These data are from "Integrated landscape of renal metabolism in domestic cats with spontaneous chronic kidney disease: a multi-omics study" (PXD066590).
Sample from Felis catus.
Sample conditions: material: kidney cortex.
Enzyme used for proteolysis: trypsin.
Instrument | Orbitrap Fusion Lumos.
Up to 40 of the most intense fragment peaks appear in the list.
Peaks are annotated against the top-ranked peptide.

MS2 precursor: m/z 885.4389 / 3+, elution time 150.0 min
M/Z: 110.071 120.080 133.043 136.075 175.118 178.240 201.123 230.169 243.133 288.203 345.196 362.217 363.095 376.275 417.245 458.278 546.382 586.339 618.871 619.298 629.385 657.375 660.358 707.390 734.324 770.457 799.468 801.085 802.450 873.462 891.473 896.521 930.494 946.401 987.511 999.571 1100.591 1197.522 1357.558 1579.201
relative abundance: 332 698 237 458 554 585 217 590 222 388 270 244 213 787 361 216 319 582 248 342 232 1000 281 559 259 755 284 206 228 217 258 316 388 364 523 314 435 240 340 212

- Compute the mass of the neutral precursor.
  The m/z less the proton mass (1.00728), all multiplied by 3, is 2653.295 Da.

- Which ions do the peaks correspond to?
  133.043: C(cam) immonium, 175.118: y1, 230.169: whole tag, 288.203: y2, 345.196: b1, 363.095: int. SC(cam)D, 417.245: y3, 458.278: b2, 586.339: b3, 629.385: a4, 657.375: b4, 770.457: b5, 799.468: y7-CH4SO, 930.494: b6, 987.511: b7, 999.571: y9-CH4SO, 1100.591: b8

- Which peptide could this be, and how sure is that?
  #1 (tmt)-DLQAIC(cam)GISC(cam)DELSSM(ox)VLELR (0.99)